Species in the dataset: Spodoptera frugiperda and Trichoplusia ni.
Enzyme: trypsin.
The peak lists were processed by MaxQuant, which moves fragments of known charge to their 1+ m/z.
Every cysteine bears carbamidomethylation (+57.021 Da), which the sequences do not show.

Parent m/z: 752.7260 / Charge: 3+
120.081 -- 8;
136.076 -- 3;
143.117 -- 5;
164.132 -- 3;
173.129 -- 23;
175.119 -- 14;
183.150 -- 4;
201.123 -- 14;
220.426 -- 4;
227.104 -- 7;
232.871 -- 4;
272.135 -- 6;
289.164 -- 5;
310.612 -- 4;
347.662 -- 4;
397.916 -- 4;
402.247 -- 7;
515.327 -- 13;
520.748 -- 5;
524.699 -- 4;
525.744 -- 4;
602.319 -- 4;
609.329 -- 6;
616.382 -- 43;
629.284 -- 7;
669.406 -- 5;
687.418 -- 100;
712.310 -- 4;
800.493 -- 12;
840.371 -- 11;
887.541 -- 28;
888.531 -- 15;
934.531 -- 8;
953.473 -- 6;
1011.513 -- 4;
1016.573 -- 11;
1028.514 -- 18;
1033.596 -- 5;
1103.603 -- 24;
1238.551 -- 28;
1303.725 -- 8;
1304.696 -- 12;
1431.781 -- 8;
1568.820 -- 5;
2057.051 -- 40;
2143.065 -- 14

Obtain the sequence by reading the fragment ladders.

A precursor at m/z 752.7260 with charge 3+ means a neutral mass of 2255.156 Da.

y series, C-terminal residue first, counted from water plus a proton (19.018):
y1 175.119: +156.101 = R
y2 289.164: +114.045 = N
y3 402.247: +113.083 = L/I
y4 515.327: +113.080 = L/I
y5 616.382: +101.055 = T
y6 687.418: +71.036 = A
y7 800.493: +113.075 = L/I
y8 887.541: +87.048 = S
y9 1016.573: +129.032 = E
y10 1103.603: +87.030 = S
y12 1303.725: +200.122 = a gap, perhaps L/I + S, or T + V
y13 1431.781: +128.056 = Q
y 2143.065: +711.284 = a stretch of undetermined residues
Gap between the last y ion and the whole peptide (MH+): 113.10 = L/I

Result: L(711.284 Da)Q(200.122 Da)SESLATLLNR, incomplete where a mass is shown. Read L as L or I.

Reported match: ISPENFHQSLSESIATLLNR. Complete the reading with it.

711.284: SPENFH, 711.298 by calculation
200.122: SL, 200.116 by calculation
The peptide's calculated mass is 2255.155 Da.

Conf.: very high, 99%
Fragment matches: [(120.08, "imm. F"), (173.13, "a(2)"), (175.12, "y(1)"), (201.12, "b(2)"), (227.10, "internal PE"), (272.14, "y(2)-NH3"), (289.16, "y(2)"), (402.25, "y(3)"), (515.33, "y(4)"), (520.75, "b(9)^2"), (616.38, "y(5)"), (669.41, "y(6)-H2O"), (687.42, "y(6)"), (800.49, "y(7)"), (887.54, "y(8)"), (1016.57, "y(9)"), (1028.51, "y(18)^2"), (1103.60, "y(10)"), (1303.73, "y(12)"), (1431.78, "y(13)"), (1568.82, "y(14)"), (2143.07, "y(19)")]